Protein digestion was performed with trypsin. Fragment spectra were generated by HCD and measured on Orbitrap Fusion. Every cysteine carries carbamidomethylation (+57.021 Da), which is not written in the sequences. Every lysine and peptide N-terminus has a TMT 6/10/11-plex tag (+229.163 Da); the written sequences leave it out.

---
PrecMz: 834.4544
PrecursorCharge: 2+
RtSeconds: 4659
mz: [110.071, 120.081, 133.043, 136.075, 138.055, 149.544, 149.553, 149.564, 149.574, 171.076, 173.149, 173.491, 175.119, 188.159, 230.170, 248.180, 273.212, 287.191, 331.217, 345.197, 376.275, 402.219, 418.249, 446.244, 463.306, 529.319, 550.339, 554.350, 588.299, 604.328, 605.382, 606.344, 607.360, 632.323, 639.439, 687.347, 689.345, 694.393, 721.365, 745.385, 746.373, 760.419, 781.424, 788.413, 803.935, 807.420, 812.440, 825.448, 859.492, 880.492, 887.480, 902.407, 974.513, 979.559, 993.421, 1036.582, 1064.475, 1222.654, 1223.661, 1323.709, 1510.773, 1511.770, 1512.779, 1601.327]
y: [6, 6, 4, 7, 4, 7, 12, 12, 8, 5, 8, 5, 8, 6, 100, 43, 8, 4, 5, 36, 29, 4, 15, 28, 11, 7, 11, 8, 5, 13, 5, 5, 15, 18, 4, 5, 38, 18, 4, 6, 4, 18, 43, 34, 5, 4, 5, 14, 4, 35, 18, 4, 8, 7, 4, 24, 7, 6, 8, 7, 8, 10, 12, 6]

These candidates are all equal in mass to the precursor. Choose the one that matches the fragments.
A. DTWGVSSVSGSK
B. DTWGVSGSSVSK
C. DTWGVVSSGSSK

Option C: DTWGVVSSGSSK.

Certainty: very strong
Peak labels:
  230.170 cleaved tag
  781.424 y6+
  689.345 b4+
  345.197 b1+
  880.492 y7+
  788.413 b5+
  376.275 y1+
  446.244 b2+
  1036.582 y9+
  760.419 a5+
  632.323 b3+
  694.393 y5+
  887.480 b6+
  607.360 y4+
  418.249 a2+
  825.448 parent-H2O++
  604.328 a3+
  463.306 y2+
  550.339 y3+
  1223.661 y10+ isotope
  974.513 b7+
  1323.709 y11+
  979.559 y8+
  1222.654 y10+
  859.492 a6+